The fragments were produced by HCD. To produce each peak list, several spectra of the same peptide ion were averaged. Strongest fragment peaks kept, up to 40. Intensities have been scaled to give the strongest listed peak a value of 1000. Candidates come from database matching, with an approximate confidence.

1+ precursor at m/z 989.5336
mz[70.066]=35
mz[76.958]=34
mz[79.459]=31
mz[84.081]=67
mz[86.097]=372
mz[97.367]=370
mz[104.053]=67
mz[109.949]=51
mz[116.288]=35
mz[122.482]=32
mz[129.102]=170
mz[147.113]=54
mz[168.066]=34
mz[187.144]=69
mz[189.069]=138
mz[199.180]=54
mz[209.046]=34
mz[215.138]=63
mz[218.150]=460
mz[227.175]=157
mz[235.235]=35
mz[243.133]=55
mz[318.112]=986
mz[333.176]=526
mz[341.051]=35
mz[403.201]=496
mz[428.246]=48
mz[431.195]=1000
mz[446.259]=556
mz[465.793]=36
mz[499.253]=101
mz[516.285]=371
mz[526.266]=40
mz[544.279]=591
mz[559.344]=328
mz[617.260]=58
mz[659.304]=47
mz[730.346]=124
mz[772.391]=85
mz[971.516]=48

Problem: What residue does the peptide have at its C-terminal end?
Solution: K, that is, lysine.

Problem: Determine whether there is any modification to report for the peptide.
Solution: The answer is no.

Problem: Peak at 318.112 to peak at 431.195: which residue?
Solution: The distance between the peaks is 113.083, which fits the residue mass of leucine or isoleucine (L/I), 113.084.

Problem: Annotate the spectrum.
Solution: 147.113 [y1], 218.150 [y2], 333.176 [y3], 446.259 [y4], 559.344 [y5], 189.069 [b2], 318.112 [b3], 431.195 [b4], 544.279 [b5], 772.391 [b7], 129.102 [y1-H2O], 428.246 [y4-H2O], 526.266 [b5-H2O], 403.201 [a4], 516.285 [a5], 971.516 [prec-H2O], 199.180 [int II-CO], 215.138 [int EI-CO], 227.175 [int II], 243.133 [int EI], 84.081 [immonium K-NH3], 86.097 [immonium L/I], 104.053 [immonium M]

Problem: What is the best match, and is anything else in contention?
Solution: MGEIIIDAK - secure